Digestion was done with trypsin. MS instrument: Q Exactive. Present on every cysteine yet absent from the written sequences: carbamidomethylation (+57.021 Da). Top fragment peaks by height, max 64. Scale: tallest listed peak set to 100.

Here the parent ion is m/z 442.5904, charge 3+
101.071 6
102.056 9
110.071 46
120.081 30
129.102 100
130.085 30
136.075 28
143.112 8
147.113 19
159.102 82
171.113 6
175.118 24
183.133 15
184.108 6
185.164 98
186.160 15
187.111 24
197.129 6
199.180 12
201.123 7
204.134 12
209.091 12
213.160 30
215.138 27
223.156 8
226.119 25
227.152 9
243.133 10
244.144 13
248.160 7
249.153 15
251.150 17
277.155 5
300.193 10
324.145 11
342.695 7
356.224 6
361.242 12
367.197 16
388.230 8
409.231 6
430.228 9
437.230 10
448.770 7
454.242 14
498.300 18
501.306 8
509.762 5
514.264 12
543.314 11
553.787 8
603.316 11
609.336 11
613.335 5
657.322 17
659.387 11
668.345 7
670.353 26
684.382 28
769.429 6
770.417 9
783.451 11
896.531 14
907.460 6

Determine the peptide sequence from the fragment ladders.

The precursor is at m/z 442.5904, its charge is 3+, and its neutral mass is 1324.749 Da.

The y ladder begins at 19.018 (water plus a proton) and is read from the C-terminus:
y1 147.113: +128.095 = K
y2 248.160: +101.047 = T
y3 361.242: +113.082 = L/I
y4 498.300: +137.058 = H
y5 684.382: +186.082 = W
y6 783.451: +99.069 = V
y7 896.531: +113.080 = L/I
From the final y ion to the whole peptide (MH+): 429.23 = a gap of unknown composition

b fragments, read from the N-terminus, starting with one proton (1.007):
b 430.228: +429.221 = a gap of unknown composition
b 543.314: +113.086 = L/I

These steps get as far as [429.221]LVWHLTK, leaving the gaps open. L is written for L/I.

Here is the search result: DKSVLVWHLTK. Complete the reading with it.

DKSV accounts for the 429.221 gap (calc. 429.222).
Total: 1324.750 Da calculated, 1324.749 Da from the precursor.

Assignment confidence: very high, 99%
Ions assigned: {"imm H": 110.071, "y1-H2O": 129.102, "y1-NH3": 130.085, "y1": 147.113, "b2-H2O": 226.119, "y2": 248.160, "int(SVL)": 300.193, "y5++": 342.695, "y3": 361.242, "b4": 430.228, "int(WHL)": 437.230, "y7++": 448.770, "y4": 498.300, "b5": 543.314, "y5": 684.382, "y6": 783.451, "y7": 896.531}